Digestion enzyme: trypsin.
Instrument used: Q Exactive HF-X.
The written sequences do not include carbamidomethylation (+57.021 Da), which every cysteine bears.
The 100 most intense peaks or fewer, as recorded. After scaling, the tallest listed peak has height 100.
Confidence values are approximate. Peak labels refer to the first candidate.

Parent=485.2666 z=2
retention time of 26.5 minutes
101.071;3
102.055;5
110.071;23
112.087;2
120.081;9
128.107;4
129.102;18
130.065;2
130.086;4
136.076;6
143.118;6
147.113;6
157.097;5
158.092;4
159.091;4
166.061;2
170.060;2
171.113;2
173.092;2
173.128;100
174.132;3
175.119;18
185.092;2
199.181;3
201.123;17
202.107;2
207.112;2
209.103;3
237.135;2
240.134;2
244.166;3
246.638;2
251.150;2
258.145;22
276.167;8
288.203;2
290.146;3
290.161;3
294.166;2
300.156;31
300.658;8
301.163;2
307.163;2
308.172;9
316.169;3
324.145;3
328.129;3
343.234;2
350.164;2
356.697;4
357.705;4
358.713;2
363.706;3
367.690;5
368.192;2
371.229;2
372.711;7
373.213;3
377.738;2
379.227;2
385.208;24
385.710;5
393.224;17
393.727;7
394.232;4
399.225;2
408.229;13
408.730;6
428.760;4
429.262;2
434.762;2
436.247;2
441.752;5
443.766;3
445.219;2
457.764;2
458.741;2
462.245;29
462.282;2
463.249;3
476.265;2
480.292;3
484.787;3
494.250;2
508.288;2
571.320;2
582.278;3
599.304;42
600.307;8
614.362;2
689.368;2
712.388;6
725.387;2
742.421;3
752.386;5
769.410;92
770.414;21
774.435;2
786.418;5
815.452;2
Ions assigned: y1 175.119, y2 276.167, y3 462.245, y4 599.304, y4++ 300.156, y5 712.388, y5++ 356.697, y6 769.410, y6++ 385.208, y7++ 441.752, b2 201.123, b3 258.145, b4 371.229, b5 508.288, y1-NH3 158.092, y3-NH3 445.219, y4-NH3 582.278, y6-NH3 752.386, b3-H2O 240.134, a2 173.128, a4 343.234, a5 480.292, precursor-H2O++ 476.265, int IG-CO 143.118, int IG 171.113, int LH 251.150, int GLH 308.172, int HW 324.145, int GLHW 494.250, imm(H) 110.071, imm(R-NH3) 112.087, imm(W) 159.091, a2 isotope 174.132, y4++ isotope 300.658, y4++ 2nd isotope 301.163, y6++ isotope 385.710, y3 isotope 463.249, y4 isotope 600.307, y6 isotope 770.414
Proposed sequence: SIGLHWTR (prob. 99%)
Mods: none
Formula: C44H68N14O11
Monoisotopic mass: 968.5192 Da
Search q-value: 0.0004